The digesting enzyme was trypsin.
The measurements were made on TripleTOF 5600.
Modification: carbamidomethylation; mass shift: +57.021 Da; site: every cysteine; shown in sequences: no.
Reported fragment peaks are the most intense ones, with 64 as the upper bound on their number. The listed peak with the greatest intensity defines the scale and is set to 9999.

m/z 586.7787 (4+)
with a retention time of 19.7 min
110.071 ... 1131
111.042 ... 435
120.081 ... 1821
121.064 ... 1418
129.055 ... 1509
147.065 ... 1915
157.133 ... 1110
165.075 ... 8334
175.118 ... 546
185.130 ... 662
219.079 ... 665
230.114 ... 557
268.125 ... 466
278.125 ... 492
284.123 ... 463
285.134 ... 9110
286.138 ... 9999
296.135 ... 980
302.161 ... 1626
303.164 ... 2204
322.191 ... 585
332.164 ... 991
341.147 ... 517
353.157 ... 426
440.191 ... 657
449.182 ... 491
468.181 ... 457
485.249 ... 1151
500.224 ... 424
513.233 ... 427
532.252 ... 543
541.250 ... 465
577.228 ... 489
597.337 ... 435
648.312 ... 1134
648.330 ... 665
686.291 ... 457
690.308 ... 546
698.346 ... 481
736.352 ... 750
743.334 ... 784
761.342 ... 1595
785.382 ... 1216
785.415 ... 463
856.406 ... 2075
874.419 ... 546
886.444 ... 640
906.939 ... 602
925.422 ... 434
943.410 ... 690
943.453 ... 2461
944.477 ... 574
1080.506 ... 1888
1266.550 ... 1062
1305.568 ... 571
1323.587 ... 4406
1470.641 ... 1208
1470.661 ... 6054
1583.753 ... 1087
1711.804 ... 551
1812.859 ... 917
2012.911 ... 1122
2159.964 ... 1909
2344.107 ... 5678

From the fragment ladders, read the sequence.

Neutral precursor mass: 2343.086 Da, from m/z 586.7787 at charge 4+.

y series, reading in from the C-terminus, initial value water plus a proton (19.018):
y1 175.118: +156.100 = R
y2 322.191: +147.073 = F
y3 485.249: +163.058 = Y
y4 648.312: +163.063 = Y
y5 785.382: +137.070 = H
y6 856.406: +71.024 = A
y7 943.453: +87.047 = S
y8 1080.506: +137.053 = H
y? 1266.550: +186.044 = a gap of unknown composition
y? 1323.587: +57.037 = G
y? 1470.661: +147.074 = F
y? 1583.753: +113.092 = L/I
y? 1711.804: +128.051 = perhaps Q, or A + G (order unknown)
y? 1812.859: +101.055 = T
y? 2159.964: +347.105 = a gap of unknown composition
Gap from the last y ion to MH+: 184.13 = perhaps A + L/I (order unknown)

b ions in order from the N-terminus, measured from a proton (1.007):
b2 185.130: +184.123 = perhaps A + L/I (order unknown)
b3 332.164: +147.034 = M(+15.99)
b5 532.252: +200.088 = perhaps A + E (order unknown)
b7 690.308: +158.056 = perhaps A + S, or G + T (order unknown)
b8 761.342: +71.034 = A
b9 874.419: +113.077 = L/I

Joining the ladders at b 690.308 and y 1711.804: 57.01 = G

Putting the steps together: (184.123 Da)M(ox)(200.088 Da)TGALFG(186.044 Da)HSAHYYFR. This is not a full sequence. Any L could be I.

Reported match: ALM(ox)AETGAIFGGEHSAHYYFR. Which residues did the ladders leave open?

184.123: AL, 184.121 by calculation
200.088: AE, 200.080 by calculation
186.044: GE, 186.064 by calculation
Calculated mass 2343.074 Da; observed 2343.086 Da.

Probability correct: 90%
Annotation:
110.071 → imm(H)
120.081 → imm(F)
157.133 → a2
175.118 → y1
185.130 → b2
219.079 → internal-M(ox)A
230.114 → internal-TGA
278.125 → internal-HSA-H2O
286.138 → y6^3
296.135 → internal-HSA
322.191 → y2
332.164 → b3
485.249 → y3
532.252 → b5
648.312 → y4
690.308 → b7
743.334 → b8-H2O
761.342 → b8
785.382 → y5
856.406 → y6
874.419 → b9
906.939 → y16^2
925.422 → y7-H2O
943.453 → y7
1080.506 → y8
1266.550 → y10
1305.568 → y11-H2O
1323.587 → y11
1470.661 → y12
1583.753 → y13
1711.804 → y15
1812.859 → y16
2012.911 → y18
2159.964 → y19
2344.107 → prec